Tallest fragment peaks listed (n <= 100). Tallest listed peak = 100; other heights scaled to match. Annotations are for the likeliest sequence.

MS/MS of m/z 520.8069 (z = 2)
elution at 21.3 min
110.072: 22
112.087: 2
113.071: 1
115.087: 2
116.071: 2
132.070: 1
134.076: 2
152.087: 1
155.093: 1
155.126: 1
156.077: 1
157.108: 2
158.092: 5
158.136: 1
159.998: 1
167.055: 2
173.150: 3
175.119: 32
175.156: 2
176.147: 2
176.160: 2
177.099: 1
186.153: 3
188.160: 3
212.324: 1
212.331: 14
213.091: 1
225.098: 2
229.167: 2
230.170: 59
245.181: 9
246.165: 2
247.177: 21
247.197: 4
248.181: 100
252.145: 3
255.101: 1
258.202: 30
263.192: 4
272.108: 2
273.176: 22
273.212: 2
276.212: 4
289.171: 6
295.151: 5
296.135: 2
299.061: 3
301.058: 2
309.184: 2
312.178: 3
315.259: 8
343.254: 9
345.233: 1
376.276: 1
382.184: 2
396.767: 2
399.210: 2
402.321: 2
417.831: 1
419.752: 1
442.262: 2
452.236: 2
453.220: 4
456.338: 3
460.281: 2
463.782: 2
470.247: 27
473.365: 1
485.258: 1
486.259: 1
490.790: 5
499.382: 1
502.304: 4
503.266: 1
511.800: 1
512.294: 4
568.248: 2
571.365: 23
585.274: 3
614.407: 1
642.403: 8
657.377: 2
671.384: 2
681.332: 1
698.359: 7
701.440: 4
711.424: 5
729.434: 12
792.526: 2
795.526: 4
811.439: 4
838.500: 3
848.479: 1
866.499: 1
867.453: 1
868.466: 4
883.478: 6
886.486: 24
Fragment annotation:
y1	175.119
y2	312.178
y3	399.210
y4	470.247
y5	585.274
y6	698.359
b1	343.254
b2	456.338
b3	571.365
b4	642.403
b5	729.434
b6	866.499
y1-H2O	157.108
y1-NH3	158.092
y2-NH3	295.151
y3-NH3	382.184
y4-H2O	452.236
y4-NH3	453.220
y5-NH3	568.248
y6-NH3	681.332
b5-H2O	711.424
b6-H2O	848.479
a1	315.259
a4	614.407
a5	701.440
a6	838.500
parent-H2O 2+	511.800
parent-NH3 2+	512.294
internal-ASH	296.135
immonium H	110.072
immonium R-NH3	112.087
whole tag	230.170
Possible identities:
- (tmt)-ILDASHR (near certain)
Mods: a TMT 6/10/11-plex tag on the N-terminus | Chemical formula: C42[13C]4H78N13[15N]O13 | Calculated monoisotopic mass: 1039.5977 Da | Mass error: +1.5 ppm | Explained intensity: 43% | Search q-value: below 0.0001 | Neutral mass: 1039.599 Da

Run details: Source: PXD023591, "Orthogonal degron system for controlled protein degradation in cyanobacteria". The sample analysed here came from Synechococcus elongatus PCC 7942 = FACHB-805. Sample conditions: strain: PCC 7942; method: TMT labelling, nanoLC-MS/MS Q Exactive HF-X, HCD DDA; mixed conditions: uninduced, 2 h induced, 4 h induced degron system (3 replicates each). The enzyme used for digestion was trypsin.